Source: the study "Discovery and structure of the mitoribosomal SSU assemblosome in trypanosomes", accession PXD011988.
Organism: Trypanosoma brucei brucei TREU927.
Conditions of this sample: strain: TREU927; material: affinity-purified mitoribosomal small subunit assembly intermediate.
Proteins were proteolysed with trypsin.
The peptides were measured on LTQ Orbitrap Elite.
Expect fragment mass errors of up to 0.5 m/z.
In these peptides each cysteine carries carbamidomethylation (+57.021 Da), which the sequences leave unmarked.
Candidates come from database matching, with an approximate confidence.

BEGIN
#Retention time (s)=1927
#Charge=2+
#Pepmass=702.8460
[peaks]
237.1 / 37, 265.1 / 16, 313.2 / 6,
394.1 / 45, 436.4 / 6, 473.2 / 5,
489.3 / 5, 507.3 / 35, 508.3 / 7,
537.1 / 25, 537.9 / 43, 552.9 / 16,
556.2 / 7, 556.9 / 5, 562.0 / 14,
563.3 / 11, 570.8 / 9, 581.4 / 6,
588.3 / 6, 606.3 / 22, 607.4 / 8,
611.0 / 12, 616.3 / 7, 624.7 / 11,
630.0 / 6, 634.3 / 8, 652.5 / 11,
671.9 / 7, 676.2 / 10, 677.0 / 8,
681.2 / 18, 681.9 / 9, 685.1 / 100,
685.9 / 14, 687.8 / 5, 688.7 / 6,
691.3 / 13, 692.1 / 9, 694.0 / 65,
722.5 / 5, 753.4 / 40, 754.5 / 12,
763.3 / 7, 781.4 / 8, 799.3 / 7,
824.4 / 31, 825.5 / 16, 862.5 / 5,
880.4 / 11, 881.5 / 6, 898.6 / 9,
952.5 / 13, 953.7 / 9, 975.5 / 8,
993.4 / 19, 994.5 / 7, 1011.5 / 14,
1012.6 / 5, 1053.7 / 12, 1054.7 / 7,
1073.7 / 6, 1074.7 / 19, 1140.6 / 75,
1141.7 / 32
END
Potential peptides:
1. TYSTQAFVLSCK (near certain, 99%)
Modifications: only the fixed ones
Precursor mass error: +1.4 ppm
Cleavages seen: 8 of 11
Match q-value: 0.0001
Protein's organism: Trypanosoma brucei
Precursor neutral mass: 1403.677 Da
Stretches of unproven order: S3-T4, S10-K12
Fragment matches: 394.1: y3, 507.3: y4, 606.3: y5, 753.4: y6, 824.4: y7, 952.5: y8, 1140.6: y10, 570.8: y10++, 652.5: y11++, 265.1: b2, 799.3: b7, 1011.5: b9, 489.3: y4-H2O, 588.3: y5-H2O, 563.3: b5-H2O, 634.3: b6-H2O, 781.4: b7-H2O, 880.4: b8-H2O, 993.4: b9-H2O, 237.1: a2, 694.0: prec-H2O++, 508.3: y4 M+1, 607.4: y5 M+1, 754.5: y6 M+1, 825.5: y7 M+1, 953.7: y8 M+1, 1012.6: b9 M+1, 1141.7: y10 M+1